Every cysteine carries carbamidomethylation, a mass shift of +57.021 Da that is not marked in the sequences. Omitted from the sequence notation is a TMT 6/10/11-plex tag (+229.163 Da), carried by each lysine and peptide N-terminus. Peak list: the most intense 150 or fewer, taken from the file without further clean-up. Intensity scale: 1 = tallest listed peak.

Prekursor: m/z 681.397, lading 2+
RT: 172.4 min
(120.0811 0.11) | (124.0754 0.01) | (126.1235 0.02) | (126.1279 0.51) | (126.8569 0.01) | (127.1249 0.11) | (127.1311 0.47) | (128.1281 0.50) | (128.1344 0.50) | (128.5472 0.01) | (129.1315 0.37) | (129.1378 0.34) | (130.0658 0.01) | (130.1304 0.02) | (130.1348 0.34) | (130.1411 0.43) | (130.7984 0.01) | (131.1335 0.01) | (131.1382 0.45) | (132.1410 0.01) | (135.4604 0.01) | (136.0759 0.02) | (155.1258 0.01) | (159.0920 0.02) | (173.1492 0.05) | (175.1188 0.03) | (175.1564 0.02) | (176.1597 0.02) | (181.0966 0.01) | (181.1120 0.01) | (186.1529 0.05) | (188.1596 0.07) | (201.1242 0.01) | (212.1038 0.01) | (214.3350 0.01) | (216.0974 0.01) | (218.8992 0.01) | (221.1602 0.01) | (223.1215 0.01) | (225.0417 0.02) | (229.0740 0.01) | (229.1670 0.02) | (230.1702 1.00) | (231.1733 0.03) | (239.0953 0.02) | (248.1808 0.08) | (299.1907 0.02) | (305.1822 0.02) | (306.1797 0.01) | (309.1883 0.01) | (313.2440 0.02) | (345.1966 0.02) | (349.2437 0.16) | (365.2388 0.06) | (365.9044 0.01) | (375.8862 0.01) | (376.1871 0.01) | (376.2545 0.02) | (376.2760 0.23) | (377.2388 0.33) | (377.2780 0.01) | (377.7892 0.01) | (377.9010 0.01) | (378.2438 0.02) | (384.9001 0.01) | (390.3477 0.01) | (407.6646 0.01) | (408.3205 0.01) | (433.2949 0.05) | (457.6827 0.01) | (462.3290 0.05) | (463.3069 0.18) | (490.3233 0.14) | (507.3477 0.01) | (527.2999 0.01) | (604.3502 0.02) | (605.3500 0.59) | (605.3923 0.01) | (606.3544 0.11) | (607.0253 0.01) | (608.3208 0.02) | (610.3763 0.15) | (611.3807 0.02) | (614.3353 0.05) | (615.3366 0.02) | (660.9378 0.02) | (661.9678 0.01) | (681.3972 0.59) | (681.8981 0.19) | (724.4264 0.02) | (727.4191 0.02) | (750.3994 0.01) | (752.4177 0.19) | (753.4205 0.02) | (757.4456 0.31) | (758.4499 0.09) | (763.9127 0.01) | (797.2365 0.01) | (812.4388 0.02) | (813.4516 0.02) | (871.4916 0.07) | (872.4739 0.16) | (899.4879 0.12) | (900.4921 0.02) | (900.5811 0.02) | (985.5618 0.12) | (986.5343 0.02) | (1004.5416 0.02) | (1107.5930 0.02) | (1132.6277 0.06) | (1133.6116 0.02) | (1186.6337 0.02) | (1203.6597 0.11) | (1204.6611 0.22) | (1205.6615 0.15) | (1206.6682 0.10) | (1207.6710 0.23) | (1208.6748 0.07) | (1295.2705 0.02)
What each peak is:
- 376.2760: y1 +K
- 463.3069: y2 +S
- 610.3763: y3 +F
- 757.4456: y4 +F
- 872.4739: y5 +D
- 985.5618: y6 +L
- 377.2388: b1 +F
- 490.3233: b2 +L
- 605.3500: b3 +D
- 752.4177: b4 +F
- 899.4879: b5 +F
- 349.2437: a1
- 462.3290: a2
- 724.4264: a4
- 871.4916: a5
- 681.3972: p(2+)
- 376.1871: LDF internal
- 120.0811: imm F
- 230.1702: cleaved tag
- 126.1235: reporter
- 126.1279: reporter
- 127.1249: reporter
- 127.1311: reporter
- 128.1281: reporter
- 128.1344: reporter
- 129.1315: reporter
- 129.1378: reporter
- 130.1304: reporter
- 130.1348: reporter
- 130.1411: reporter
- 131.1335: reporter
- 131.1382: reporter
- 132.1410: reporter isotope
- 231.1733: cleaved tag isotope
- 377.2780: y1 isotope
- 606.3544: b3 isotope
- 611.3807: y3 isotope
- 681.8981: p(2+) isotope
- 753.4205: b4 isotope
- 758.4499: y4 isotope
- 900.4921: b5 isotope
Peptide matches:
1. FLDFFSK (99%)
Modified residues: only the fixed ones | Calculated mass: 1360.7797 Da | Explained intensity: 80% | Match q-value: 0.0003 | Organism: Homo sapiens | Precursor neutral mass: 1360.779 Da | Residues the ladder does not order: none

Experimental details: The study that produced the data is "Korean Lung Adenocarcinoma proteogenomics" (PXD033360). The sample derives from Homo sapiens. Conditions of this sample: material: lung tissue; clinical group: never-smoker lung adenocarcinoma without EGFR or ALK alteration; extract: tryptic peptides, high-pH reversed-phase fraction, global proteome; fraction: 6. Protein cleavage by trypsin. Mass spectrometer: Q Exactive. Fragmentation method: HCD.